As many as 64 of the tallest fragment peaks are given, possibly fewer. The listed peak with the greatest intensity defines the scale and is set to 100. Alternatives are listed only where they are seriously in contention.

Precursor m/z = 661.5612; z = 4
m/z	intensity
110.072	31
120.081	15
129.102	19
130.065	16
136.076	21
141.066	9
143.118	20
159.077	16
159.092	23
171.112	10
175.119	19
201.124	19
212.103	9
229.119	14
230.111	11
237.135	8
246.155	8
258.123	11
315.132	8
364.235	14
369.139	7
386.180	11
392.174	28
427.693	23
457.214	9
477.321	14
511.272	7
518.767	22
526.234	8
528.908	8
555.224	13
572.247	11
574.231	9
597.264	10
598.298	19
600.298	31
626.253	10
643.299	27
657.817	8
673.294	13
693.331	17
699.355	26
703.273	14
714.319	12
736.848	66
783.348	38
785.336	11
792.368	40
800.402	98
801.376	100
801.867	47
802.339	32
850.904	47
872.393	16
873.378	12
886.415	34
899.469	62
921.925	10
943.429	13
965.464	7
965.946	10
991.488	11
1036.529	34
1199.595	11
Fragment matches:
immonium H 110.072
immonium Y 136.076
AS-H2O internal 141.066
AV-CO internal 143.118
AS internal 159.077
immonium W 159.092
AV internal 171.112
y1 175.119
VT internal 201.124
AAS-H2O internal 212.103
VE internal 229.119
AAS internal 230.111
HV internal 237.135
y2 246.155
b2 258.123
QAD internal 315.132
b3 386.180
b4 457.214
y4 511.272
y9++ 518.767
b5-NH3 555.224
b5 572.247
y5 598.298
y10++ 600.298
b6-NH3 626.253
y11++ 657.817
y12++ 693.331
y6 699.355
b7 714.319
y13++ 736.848
b8-H2O 783.348
y14-H2O++ 792.368
y7 800.402
y14++ 801.376
y15++ 850.904
b9 872.393
y16++ 886.415
y8 899.469
y17++ 921.925
b10 943.429
y18++ 965.464
y9 1036.529
y10 1199.595
Putative peptide: WAQADAASAAVESADYHVTTSQHAR
Conf.: 99%
Modified residues: none
Formula: C112H167N35O40
Bond coverage: 21 of 24
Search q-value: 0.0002

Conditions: Enzyme: trypsin. The instrument was Q Exactive, and the fragmentation method was HCD.